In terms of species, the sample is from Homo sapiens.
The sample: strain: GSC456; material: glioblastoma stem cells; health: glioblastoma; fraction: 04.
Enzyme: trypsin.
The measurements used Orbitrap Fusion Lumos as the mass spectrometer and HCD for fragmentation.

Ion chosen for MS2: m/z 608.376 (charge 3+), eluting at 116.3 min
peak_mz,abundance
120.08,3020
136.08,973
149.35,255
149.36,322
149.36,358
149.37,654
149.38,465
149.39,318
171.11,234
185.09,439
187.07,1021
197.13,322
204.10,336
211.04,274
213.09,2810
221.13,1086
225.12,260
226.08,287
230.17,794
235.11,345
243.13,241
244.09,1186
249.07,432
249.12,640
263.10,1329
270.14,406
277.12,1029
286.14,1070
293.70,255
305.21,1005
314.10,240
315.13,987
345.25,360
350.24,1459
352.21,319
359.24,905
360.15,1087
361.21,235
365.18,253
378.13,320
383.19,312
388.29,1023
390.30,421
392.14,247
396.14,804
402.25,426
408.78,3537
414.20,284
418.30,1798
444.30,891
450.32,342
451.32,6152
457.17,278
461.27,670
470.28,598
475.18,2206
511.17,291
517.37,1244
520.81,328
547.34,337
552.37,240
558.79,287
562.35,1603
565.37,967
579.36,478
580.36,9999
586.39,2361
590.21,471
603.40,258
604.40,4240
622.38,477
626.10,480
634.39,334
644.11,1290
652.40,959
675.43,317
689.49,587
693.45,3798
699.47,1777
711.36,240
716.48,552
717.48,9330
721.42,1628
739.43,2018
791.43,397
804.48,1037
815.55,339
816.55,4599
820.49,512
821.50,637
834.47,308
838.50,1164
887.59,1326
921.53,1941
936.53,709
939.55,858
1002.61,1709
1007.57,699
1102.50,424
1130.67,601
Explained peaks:
451.32  y1 +K[TMTpro]
580.36  y2 +E
693.45  y3 +L
821.50  y4 +Q
936.53  y5 +D
1007.57  y6 +A
418.30  b1 +[TMTpro]-L
517.37  b2 +V
604.40  b3 +S
717.48  b4 +I
816.55  b5 +V
887.59  b6 +A
1002.61  b7 +D
1130.67  b8 +Q
562.35  y2-H2O
675.43  y3-H2O
804.48  y4-NH3
402.25  y4-H2O^2+
586.39  b3-H2O
699.47  b4-H2O
390.30  a1
689.49  a4
171.11  VA internal
187.07  AD internal
225.12  LE-H2O internal
243.13  LE internal
244.09  DQ internal
286.14  VAD internal
315.13  ADQ internal
414.20  VADQ internal
305.21  tag ion
Call: [TMTpro]-LVSIVADQLEK[TMTpro]
Chance of being right: 0.99
Mods: a TMTpro tag on the N-terminus and a TMTpro tag on K11
Explained intensity: 55%
Backbone bonds with an ion: 10 of 10
Source protein: UDP-N-acetylglucosamine--peptide N-acetylglucosaminyltransferase 110 kDa subunit (OGT, O15294)
Residues: 489-499
Species: Homo sapiens
Order not shown by the fragments: none